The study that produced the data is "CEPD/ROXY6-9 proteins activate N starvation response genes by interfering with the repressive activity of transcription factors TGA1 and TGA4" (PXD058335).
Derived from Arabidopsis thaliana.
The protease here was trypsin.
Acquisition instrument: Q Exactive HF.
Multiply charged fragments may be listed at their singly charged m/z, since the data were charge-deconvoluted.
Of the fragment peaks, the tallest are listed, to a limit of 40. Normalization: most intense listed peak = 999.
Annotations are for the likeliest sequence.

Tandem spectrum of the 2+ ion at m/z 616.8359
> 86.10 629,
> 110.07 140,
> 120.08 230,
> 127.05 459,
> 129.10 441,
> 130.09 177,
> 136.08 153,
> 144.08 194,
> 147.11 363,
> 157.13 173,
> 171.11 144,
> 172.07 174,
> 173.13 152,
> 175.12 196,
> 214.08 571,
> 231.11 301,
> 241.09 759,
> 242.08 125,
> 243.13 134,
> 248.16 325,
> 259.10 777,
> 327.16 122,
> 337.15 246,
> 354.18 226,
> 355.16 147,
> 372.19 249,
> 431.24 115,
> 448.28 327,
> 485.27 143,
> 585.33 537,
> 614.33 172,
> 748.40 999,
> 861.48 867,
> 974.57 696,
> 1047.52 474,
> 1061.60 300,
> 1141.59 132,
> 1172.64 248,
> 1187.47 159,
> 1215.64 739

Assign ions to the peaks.
- 86.10: imm. L/I
- 110.07: imm. H
- 129.10: y1-H2O
- 130.09: y1-NH3
- 136.08: imm. Y
- 144.08: a1
- 147.11: y1
- 172.07: b1
- 231.11: a2
- 241.09: b2-H2O
- 242.08: b2-NH3
- 248.16: y2
- 259.10: b2
- 354.18: b3-H2O
- 355.16: b3-NH3
- 372.19: b3
- 431.24: y7++
- 448.28: y4
- 485.27: b4
- 585.33: y5
- 748.40: y6
- 861.48: y7
- 974.57: y8
- 1061.60: y9

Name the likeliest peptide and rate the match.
{"(+57.02)-NSLIYHSITK": 0.85}

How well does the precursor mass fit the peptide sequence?
The calculated m/z equals 616.8353; accordingly, the error equals +0.9 ppm.

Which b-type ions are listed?
b1, b2, b3 and b4.